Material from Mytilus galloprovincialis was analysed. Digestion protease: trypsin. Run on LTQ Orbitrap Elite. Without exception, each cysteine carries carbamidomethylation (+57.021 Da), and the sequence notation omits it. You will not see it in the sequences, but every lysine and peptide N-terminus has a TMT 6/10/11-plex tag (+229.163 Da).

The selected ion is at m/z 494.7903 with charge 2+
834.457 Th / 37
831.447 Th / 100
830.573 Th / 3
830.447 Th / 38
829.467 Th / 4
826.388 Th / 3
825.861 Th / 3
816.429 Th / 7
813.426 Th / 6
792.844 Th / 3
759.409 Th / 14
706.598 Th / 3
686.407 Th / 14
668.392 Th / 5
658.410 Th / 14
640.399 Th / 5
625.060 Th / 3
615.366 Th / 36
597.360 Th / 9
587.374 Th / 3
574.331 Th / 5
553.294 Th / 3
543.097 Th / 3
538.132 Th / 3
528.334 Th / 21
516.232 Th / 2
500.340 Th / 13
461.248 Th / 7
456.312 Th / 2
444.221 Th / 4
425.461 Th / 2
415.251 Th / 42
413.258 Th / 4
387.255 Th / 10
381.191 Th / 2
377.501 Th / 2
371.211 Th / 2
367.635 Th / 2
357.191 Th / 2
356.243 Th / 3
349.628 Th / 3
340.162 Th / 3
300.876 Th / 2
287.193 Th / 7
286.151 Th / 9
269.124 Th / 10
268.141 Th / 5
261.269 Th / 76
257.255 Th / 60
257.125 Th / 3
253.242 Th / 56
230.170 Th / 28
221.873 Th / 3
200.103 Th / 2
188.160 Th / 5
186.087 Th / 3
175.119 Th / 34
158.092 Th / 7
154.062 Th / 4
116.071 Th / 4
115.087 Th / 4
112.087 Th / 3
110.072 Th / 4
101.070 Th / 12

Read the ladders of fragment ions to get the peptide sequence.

Precursor m/z 494.7903, charge 2+, neutral mass 987.566 Da.

y ladder as read from the C-terminus, with water plus a proton (19.018) as the base:
y1 175.119: +156.101 = R
y? 461.248: +286.129 = a stretch that the mass alone does not identify
y? 574.331: +113.083 = L/I
Beyond the last y ion, up to the whole peptide (MH+): 414.24 = perhaps A + N, or G + Q, after taking off the terminal +229.16 (order unknown)

Here is the b series, read from the N-terminus and starting from a proton (1.007):
b1 287.193: +286.186 = G with the terminal +229.16
b2 415.251: +128.058 = Q
b3 528.334: +113.083 = L/I
b4 615.366: +87.032 = S
b5 686.407: +71.041 = A
Interval from the last b ion to the full peptide (MH+ less H2O): 284.16 = perhaps Q + R (order unknown)

Between the cleavages of b 686.407 and y 175.119, by the precursor mass: 128.05 = Q

Record: peptide GQISAQR, matched; mass 987.566 Da, calculated. The steps do not tell L from I, so the letters chosen there are not shown by the ladders.

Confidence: 0.98
Ion assignments: 415.25 [b2] | 615.37 [b4] | 175.12 [y1] | 230.17 [whole tag] | 528.33 [b3] | 686.41 [b5] | 658.41 [a5] | 500.34 [a3] | 101.07 [imm Q] | 387.26 [a2] | 286.15 [y2-NH3] | 597.36 [b4-H2O] | 287.19 [b1] | 461.25 [y4] | 158.09 [y1-NH3] | 668.39 [b5-H2O] | 574.33 [y5] | 444.22 [y4-NH3] | 112.09 [imm R-NH3] | 587.37 [a4] | 357.19 [y3-NH3]